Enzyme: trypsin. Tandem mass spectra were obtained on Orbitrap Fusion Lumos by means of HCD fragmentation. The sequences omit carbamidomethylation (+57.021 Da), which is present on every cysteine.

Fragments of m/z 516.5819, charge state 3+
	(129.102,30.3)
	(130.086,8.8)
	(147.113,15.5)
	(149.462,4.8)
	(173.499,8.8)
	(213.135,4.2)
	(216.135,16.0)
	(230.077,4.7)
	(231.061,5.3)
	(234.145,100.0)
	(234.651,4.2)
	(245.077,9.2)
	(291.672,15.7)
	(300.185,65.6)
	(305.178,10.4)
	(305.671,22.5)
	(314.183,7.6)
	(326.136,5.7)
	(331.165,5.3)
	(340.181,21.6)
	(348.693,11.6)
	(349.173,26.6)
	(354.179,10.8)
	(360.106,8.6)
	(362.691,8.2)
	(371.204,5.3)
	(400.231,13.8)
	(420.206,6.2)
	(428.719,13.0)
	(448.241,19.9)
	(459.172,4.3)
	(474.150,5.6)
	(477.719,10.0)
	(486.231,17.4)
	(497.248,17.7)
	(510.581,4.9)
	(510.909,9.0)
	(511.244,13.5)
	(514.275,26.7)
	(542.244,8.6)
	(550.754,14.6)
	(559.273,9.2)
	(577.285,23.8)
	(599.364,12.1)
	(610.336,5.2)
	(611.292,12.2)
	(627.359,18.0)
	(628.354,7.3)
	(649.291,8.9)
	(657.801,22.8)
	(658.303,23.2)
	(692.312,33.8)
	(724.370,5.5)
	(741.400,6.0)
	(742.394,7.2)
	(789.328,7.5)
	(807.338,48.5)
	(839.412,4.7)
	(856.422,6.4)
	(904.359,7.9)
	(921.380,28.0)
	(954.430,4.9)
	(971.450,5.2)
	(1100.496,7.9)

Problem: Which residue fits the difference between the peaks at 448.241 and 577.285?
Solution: The spacing of 129.044 matches glutamate (E), whose residue mass is 129.043.

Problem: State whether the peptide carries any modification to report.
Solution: No, none.

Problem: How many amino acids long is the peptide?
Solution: Number of residues: 13.

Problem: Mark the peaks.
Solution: [(129.102, "y(1)-H2O"), (130.086, "y(1)-NH3"), (147.113, "y(1)"), (216.135, "y(2)-H2O"), (230.077, "internal-DN"), (231.061, "internal-DD"), (234.145, "y(2)"), (245.077, "internal-DE"), (305.178, "b(5)-H2O^2"), (305.671, "b(5)-NH3^2"), (314.183, "b(5)^2"), (331.165, "y(3)-H2O"), (349.173, "y(3)"), (360.106, "internal-DDE"), (362.691, "b(6)-NH3^2"), (371.204, "b(6)^2"), (400.231, "b(3)"), (420.206, "b(7)-NH3^2"), (428.719, "b(7)^2"), (448.241, "y(4)"), (459.172, "internal-DDEV"), (474.150, "internal-NDDE"), (477.719, "b(8)-NH3^2"), (486.231, "b(8)^2"), (497.248, "b(4)-NH3"), (510.581, "prec-H2O^3"), (510.909, "prec-NH3^3"), (511.244, "prec-NH3^3 13C"), (514.275, "b(4)"), (542.244, "b(9)-NH3^2"), (550.754, "b(9)^2"), (559.273, "y(5)-H2O"), (577.285, "y(5)"), (599.364, "a(5)"), (610.336, "b(5)-NH3"), (627.359, "b(5)"), (649.291, "b(11)-NH3^2"), (657.801, "b(11)^2"), (658.303, "b(11)^2 13C"), (692.312, "y(6)"), (724.370, "b(6)-NH3"), (741.400, "b(6)"), (789.328, "y(7)-H2O"), (807.338, "y(7)"), (856.422, "b(7)"), (904.359, "y(8)-NH3"), (921.380, "y(8)"), (954.430, "b(8)-NH3"), (971.450, "b(8)"), (1100.496, "b(9)")]

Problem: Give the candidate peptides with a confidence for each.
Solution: RKDNLNDDEVDSK, probability 0.99